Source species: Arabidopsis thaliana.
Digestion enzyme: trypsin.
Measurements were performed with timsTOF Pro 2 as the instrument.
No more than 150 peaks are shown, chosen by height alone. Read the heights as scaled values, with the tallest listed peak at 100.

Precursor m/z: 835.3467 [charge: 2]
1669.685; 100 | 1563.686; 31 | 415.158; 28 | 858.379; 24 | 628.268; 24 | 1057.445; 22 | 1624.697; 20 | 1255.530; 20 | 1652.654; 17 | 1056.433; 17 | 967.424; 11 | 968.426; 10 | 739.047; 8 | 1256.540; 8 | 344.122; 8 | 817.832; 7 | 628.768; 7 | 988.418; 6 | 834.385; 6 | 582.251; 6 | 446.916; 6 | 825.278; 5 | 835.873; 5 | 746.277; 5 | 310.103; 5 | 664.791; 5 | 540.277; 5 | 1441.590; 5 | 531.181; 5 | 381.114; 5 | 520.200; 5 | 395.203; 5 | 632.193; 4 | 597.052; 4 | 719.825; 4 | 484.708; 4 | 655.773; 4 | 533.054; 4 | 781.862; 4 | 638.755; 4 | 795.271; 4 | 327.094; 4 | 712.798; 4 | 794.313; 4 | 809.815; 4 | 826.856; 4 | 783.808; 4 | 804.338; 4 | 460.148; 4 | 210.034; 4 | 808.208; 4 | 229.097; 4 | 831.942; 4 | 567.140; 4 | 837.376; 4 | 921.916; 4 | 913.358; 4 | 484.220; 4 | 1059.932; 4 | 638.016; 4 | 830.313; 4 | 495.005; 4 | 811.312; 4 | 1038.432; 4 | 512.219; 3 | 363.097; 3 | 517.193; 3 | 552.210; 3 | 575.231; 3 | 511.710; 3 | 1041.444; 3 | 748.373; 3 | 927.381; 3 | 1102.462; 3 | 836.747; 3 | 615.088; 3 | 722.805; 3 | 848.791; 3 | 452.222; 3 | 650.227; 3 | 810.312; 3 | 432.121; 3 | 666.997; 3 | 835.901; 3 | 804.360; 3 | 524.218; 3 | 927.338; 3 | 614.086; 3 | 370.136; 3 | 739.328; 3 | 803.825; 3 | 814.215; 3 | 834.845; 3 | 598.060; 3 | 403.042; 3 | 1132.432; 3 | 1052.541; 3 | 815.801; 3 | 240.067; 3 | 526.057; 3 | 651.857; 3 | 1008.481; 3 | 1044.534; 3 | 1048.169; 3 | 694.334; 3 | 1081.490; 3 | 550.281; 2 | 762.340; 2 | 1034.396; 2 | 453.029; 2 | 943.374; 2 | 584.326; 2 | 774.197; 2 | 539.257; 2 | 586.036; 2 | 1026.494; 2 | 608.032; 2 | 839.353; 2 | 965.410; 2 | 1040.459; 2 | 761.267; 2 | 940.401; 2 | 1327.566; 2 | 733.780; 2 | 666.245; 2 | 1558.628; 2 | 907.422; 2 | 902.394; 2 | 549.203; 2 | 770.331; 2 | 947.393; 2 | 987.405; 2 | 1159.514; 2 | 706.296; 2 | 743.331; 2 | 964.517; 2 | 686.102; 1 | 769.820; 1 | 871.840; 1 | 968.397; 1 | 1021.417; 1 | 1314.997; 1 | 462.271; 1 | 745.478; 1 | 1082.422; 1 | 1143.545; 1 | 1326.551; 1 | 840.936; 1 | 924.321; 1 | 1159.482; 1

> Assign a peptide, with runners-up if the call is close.
1. NNDAPGNEN[Deamidated]GFSGGYR | probable

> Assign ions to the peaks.
b2 (229.097); b3-NH3 (327.094); b3 (344.122); y3 (395.203); b4 (415.158); y4 (452.222); b5 (512.219); y5 (539.257); b6-NH3 (552.210); y12 2+ (628.268); y12 2+ isotope (628.768); b7-NH3 (666.245); y14-NH3 2+ (712.798); y7 (743.331); y15-NH3 2+ (769.820); b8-H2O (794.313); y8 (858.379); b9 (927.338); y9 (987.405); y12 (1255.530); y12 isotope (1256.540); y13 (1326.551); y14 (1441.590); precursor (1669.685)